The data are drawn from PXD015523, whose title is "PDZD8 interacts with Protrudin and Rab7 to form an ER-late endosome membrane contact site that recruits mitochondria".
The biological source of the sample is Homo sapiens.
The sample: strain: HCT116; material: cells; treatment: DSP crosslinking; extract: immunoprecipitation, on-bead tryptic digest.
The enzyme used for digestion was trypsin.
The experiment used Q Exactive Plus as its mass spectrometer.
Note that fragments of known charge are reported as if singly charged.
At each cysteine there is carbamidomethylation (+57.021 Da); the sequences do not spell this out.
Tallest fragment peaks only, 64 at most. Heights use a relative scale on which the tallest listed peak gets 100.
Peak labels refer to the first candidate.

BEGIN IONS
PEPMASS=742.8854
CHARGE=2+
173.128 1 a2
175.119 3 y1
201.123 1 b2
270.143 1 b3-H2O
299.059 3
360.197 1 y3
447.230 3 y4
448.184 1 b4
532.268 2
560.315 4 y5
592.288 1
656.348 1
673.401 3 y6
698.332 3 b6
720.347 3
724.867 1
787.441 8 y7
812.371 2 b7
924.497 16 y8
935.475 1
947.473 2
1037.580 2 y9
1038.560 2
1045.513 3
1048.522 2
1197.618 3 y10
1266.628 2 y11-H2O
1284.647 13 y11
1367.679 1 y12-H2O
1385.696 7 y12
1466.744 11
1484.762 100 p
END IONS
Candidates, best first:
#1 VTSCIHNILSGQR - 99%
Modifications: only the fixed ones
Elemental formula: C61H105N21O20S
Matched intensity: 84%
Bond coverage: 11 of 12
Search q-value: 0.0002
Protein's organism: Homo sapiens
Stretches of unproven order: G11-Q12